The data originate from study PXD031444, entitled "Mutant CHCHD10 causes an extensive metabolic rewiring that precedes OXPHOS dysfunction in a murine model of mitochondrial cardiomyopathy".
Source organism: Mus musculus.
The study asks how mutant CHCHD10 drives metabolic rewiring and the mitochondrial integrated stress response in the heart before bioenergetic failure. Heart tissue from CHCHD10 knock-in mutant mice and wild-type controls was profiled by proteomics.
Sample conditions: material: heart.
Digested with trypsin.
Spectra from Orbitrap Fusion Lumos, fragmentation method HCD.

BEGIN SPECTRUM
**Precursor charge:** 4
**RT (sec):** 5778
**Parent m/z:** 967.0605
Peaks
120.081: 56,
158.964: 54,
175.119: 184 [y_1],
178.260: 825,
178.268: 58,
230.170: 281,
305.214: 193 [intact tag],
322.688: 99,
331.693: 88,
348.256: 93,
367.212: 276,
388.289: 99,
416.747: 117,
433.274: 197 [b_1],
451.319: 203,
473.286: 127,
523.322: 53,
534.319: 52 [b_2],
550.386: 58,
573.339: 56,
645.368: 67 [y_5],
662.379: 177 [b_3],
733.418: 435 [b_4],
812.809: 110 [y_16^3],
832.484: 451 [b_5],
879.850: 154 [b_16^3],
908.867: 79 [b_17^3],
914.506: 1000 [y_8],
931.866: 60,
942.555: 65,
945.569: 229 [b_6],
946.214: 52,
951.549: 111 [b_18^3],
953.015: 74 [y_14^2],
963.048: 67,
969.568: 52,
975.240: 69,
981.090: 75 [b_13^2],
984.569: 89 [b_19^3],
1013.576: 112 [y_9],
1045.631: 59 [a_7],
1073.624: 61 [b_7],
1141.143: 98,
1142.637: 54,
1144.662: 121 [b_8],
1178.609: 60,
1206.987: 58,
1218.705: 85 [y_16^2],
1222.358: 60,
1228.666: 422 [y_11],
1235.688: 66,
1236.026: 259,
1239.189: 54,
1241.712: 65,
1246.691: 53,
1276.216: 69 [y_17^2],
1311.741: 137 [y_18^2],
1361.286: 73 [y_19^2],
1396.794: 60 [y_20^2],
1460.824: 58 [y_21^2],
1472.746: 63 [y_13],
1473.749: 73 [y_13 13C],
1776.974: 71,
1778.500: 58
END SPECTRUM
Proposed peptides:
* (+304.21)-QTQAVLQAVADK(+304.21)VK(+304.21)EDSQVPATQTLQR (99%)
Modified residues: a TMTpro tag on the N-terminus, a TMTpro tag on K12 and a TMTpro tag on K14 | Precursor mass error: +6.2 ppm | Explained intensity: 57% | Backbone bonds with an ion: 19 of 26 | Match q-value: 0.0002 | Protein: A-kinase anchor protein 12 (Akap12, Q9WTQ5) | Protein's organism: Mus musculus | Neutral mass: 3864.213 Da | Residues the ladder does not order: K12-V13, E15-D16, P20-T22, Q23-Q26